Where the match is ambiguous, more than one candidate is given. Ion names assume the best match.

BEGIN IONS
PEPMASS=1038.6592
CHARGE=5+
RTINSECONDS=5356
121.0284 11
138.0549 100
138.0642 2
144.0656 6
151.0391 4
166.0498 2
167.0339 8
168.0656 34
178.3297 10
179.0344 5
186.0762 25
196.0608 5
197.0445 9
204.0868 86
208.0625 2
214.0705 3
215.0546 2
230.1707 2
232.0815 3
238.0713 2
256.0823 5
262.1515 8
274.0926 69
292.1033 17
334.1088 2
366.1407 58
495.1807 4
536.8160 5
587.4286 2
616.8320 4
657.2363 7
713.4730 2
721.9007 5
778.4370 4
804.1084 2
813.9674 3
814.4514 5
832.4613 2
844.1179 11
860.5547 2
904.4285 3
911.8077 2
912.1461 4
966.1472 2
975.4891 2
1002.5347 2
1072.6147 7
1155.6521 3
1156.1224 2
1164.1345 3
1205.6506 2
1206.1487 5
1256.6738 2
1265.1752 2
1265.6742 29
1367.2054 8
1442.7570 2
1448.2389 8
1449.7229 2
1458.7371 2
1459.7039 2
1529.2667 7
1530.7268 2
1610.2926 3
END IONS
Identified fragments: 262.1515 = y(2)+ | 587.4286 = b(1)+ | 1072.6147 = b(5)+ | 536.8160 = b(5)++ | 616.8320 = b(6)++ | 721.9007 = b(8)++ | 778.4370 = b(9)++ | 813.9674 = b(10)++ | 1449.7229 = y(13)-H2O+ | 138.0549 = ox HexNAc fragment | 144.0656 = ox HexNAc fragment | 168.0656 = ox HexNAc-2H2O | 186.0762 = ox HexNAc-H2O | 204.0868 = ox HexNAc | 274.0926 = ox NeuAc-H2O | 292.1033 = ox NeuAc | 366.1407 = ox HexHexNAc | 657.2363 = ox HexHexNAcNeuAc | 844.1179 = Y1+++ | 911.8077 = Y2+++ | 1164.1345 = Y0++ | 1265.6742 = Y1++ | 1367.2054 = Y2++ | 1448.2389 = Y3++ | 1529.2667 = Y4++ | 1610.2926 = Y5++ | 230.1707 = cleaved tag | 912.1461 = Y2+++ M+1
Best match: [TMT6plex]-K[TMT6plex]LC[Carbamidomethyl]PDC[Carbamidomethyl]PLLAPLN[Glycan:HexNAc5Hex6NeuAc3]DSR at M+1
How sure: probable
Theoretical neutral mass: 5187.2544 Da; Matched intensity: 81%; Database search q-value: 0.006; Organism: Bos taurus

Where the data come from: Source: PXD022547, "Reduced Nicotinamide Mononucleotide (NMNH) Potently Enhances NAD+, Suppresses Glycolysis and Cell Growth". The specimen is from Homo sapiens. The study tests whether reduced nicotinamide mononucleotide (NMNH) raises NAD+ and NADH more strongly than NMN and how it affects glycolysis, the TCA cycle and cell growth. Proteomics of human cultured cells treated with NMNH or control used TMT sixplex labelling, so each run holds a mix of conditions, apparently split into HPLC fractions. Digestion was done with trypsin. The mass spectrometer used was Orbitrap Fusion Lumos, with HCD as the fragmentation method.